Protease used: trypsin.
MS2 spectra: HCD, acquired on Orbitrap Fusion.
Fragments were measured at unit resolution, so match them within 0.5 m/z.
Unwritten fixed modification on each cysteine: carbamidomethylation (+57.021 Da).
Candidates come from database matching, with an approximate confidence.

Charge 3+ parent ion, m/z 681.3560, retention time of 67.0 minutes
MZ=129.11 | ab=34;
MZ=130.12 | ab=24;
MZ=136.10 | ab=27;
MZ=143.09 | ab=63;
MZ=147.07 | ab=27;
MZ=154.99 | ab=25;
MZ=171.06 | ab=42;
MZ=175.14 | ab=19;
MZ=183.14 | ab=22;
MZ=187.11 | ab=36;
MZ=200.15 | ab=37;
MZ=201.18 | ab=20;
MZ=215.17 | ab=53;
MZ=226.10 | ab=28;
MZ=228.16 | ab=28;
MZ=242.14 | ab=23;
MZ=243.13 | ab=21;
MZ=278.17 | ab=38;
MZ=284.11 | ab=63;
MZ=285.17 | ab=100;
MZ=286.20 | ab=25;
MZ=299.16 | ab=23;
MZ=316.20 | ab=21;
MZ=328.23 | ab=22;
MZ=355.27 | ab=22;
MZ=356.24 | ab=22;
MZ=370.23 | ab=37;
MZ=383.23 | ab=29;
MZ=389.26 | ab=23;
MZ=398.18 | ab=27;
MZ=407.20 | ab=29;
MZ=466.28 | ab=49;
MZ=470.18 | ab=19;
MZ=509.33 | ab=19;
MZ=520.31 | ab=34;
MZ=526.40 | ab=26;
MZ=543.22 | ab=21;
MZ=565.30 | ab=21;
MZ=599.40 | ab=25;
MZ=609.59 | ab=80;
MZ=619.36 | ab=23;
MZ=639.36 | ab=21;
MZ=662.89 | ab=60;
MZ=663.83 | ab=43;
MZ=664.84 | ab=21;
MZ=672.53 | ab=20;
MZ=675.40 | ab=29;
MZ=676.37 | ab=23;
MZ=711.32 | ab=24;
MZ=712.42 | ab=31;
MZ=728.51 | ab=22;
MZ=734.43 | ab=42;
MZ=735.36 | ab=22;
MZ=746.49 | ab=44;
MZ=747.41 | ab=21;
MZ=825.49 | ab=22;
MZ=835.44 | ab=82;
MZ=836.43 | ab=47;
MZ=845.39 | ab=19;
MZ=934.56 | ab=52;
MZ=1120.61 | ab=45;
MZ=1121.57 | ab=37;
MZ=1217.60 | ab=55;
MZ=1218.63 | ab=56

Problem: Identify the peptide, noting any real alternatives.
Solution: AVNIAGIGEPGEVTDVIEMK (confident, 99%)

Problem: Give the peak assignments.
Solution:
285.17,b3
835.44,y7
609.59,y11(2+)
143.09,a2
1217.60,y11
934.56,y8
836.43,y7 isotope
1120.61,y10
171.06,b2
734.43,y6
278.17,y2
1121.57,y10 isotope
129.11,y1-18
520.31,y4
712.42,b15(2+)
675.40,parent-18(3+)
407.20,y3
147.07,y1
398.18,b4
526.40,b6
389.26,y3-18
619.36,y5
825.49,b9
735.36,y6 isotope
639.36,b7
509.33,b6-17

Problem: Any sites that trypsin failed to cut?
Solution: No.

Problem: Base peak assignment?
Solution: The m/z 285.17 peak is b3, meaning the first 3 residues (AVN), charge 1+.

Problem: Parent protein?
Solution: Titin (TTN, Q8WZ42), residues 17424 to 17443.